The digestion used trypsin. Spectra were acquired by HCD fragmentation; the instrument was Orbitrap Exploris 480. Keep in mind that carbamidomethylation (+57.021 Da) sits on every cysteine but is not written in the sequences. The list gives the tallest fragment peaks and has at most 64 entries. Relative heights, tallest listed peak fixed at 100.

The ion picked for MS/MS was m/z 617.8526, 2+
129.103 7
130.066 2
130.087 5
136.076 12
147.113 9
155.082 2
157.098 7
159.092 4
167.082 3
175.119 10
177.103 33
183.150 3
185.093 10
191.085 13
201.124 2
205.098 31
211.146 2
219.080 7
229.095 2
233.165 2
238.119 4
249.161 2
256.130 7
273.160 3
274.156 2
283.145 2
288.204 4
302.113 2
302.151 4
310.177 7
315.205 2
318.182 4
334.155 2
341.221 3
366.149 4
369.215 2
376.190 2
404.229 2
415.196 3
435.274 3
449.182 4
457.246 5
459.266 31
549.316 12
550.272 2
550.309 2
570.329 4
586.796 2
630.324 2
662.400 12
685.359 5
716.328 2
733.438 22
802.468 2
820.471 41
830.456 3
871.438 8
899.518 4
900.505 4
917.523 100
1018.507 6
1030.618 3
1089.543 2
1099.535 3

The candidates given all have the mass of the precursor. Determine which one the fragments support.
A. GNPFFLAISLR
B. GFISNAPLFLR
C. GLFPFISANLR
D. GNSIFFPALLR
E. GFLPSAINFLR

Choose E, GFLPSAINFLR.

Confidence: 99%
What each peak is: 157.098 = int(PS-CO), 167.082 = int(PS-H2O), 175.119 = y(1), 177.103 = a(2), 183.150 = int(LP-CO), 185.093 = int(PS), 205.098 = b(2), 211.146 = int(LP), 238.119 = int(PSA-H2O), 256.130 = int(PSA), 288.204 = y(2), 318.182 = b(3), 369.215 = int(LPSA), 435.274 = y(3), 459.266 = y(8)²⁺, 549.316 = y(4), 630.324 = int(PSAINF), 662.400 = y(5), 733.438 = y(6), 820.471 = y(7), 899.518 = y(8)-H2O, 900.505 = y(8)-NH3, 917.523 = y(8), 1030.618 = y(9)
Further peaks fit a co-eluting peptide: M[Oxidation]AFWDLFYK (2+, m/z 618.79): 147.113 = y(1), 219.080 = b(2), 310.177 = y(2), 366.149 = b(3), 457.246 = y(3), 570.329 = y(4), 685.359 = y(5), 871.438 = y(6), 1018.507 = y(7), 1089.543 = y(8)